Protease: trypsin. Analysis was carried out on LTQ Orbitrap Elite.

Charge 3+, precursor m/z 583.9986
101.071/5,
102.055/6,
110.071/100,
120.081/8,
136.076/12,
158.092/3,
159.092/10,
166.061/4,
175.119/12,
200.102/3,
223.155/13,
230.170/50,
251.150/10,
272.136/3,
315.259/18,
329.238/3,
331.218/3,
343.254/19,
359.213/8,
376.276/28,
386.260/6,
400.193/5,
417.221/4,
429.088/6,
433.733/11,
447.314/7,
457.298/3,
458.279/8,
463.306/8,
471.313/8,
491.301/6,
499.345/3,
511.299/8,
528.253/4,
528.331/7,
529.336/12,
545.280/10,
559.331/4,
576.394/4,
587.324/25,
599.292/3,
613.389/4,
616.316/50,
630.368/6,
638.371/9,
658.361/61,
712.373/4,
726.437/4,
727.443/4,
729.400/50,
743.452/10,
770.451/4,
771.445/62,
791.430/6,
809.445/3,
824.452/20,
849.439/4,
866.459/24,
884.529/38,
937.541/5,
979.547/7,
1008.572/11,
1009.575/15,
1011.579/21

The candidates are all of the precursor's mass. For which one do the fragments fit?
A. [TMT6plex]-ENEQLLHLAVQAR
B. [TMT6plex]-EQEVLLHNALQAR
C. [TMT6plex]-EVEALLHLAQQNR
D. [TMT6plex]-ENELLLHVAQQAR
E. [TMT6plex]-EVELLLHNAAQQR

The peptide is [TMT6plex]-EVEALLHLAQQNR (C). b and y ions matched in the spectrum: 2 for A, 4 for B, 15 for C, 3 for D and 4 for E.

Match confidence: confident
Interpreted peaks:
ion	m/z
imm Q	101.071
imm E	102.055
imm H	110.071
y1-17	158.092
y1	175.119
int. AQ	200.102
int. LH-28	223.155
intact tag	230.170
int. LH	251.150
y2-17	272.136
a1	331.218
b1	359.213
y3-17	400.193
y3	417.221
y7^2	433.733
b2	458.279
b7^2	511.299
y4-17	528.253
y4	545.280
a3	559.331
b3	587.324
y5-17	599.292
y5	616.316
a4	630.368
b4	658.361
y6-17	712.373
y6	729.400
a5	743.452
b5	771.445
y7-17	849.439
y7	866.459
b6	884.529
y8	979.547